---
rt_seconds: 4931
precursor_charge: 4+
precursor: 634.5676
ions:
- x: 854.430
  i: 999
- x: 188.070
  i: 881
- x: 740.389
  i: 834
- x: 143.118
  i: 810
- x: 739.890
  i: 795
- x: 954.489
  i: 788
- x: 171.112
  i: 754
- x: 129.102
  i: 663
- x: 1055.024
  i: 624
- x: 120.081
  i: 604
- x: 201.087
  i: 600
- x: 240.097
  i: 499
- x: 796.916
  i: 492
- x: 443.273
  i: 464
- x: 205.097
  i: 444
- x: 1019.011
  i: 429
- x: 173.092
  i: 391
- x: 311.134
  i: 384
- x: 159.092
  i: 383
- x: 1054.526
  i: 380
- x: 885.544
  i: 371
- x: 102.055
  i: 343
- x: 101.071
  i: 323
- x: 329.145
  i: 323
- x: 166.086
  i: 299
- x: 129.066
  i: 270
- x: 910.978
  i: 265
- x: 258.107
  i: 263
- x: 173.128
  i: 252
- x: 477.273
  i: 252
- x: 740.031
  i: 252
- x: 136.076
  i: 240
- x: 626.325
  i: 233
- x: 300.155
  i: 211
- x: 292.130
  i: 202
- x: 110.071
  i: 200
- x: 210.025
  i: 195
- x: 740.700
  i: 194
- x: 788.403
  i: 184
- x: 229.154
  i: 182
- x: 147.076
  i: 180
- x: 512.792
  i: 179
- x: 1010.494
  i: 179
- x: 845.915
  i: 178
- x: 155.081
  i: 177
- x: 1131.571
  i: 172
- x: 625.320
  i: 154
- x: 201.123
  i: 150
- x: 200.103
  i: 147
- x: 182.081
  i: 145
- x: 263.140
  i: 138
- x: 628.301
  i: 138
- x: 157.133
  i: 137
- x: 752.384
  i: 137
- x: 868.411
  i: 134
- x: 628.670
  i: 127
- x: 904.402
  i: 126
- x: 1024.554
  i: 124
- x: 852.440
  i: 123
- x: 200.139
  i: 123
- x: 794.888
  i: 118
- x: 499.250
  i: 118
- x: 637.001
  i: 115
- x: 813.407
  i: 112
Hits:
  VAEQAESIDNPLHEAAKRGNLSW | 0.99
Modified residues: none; Theoretical neutral mass: 2534.2514 Da; Mass error: -4.0 ppm; Intensity explained: 63%; Bond coverage: 11 of 22; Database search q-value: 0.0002; Source protein: Osteoclast-stimulating factor 1 (OSTF1, Q92882); Location: 66-88; Taxon: Homo sapiens
Interpreted peaks: {"imm Q": 101.071, "imm E": 102.055, "imm H": 110.071, "a2": 143.118, "imm W": 159.092, "b2": 171.112, "internal AE-CO": 173.092, "internal SI-CO": 173.128, "internal QA": 200.103, "internal AK": 200.139, "internal AE": 201.087, "internal SI": 201.123, "y1": 205.097, "internal EQ-H2O": 240.097, "internal EQ": 258.107, "y2": 292.130, "b3": 300.155, "internal AEQ-H2O": 311.134, "internal AEQ": 329.145, "b5": 499.250, "y13++": 739.890, "y13++ 13C": 740.389, "y14-NH3++": 788.403, "y14++": 796.916, "y15-NH3++": 845.915, "y15++": 854.430, "y16++": 910.978, "y17++": 954.489, "y18-NH3++": 1010.494, "y18++": 1019.011, "y19++": 1054.526, "y19++ 13C": 1055.024}

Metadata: organism=Homo sapiens. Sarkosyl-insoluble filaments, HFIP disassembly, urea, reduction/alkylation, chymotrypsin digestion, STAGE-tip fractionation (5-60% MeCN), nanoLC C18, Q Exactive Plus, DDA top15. Sample details: material: prefrontal cortex, sarkosyl-insoluble filament extract; clinical group: FTLD-TDP type C; extract: sarkosyl-insoluble, chymotrypsin digest; fraction: 4. Peptides were generated by digestion with chymotrypsin. The mass spectrometer used was Q Exactive Plus, with HCD as the fragmentation method.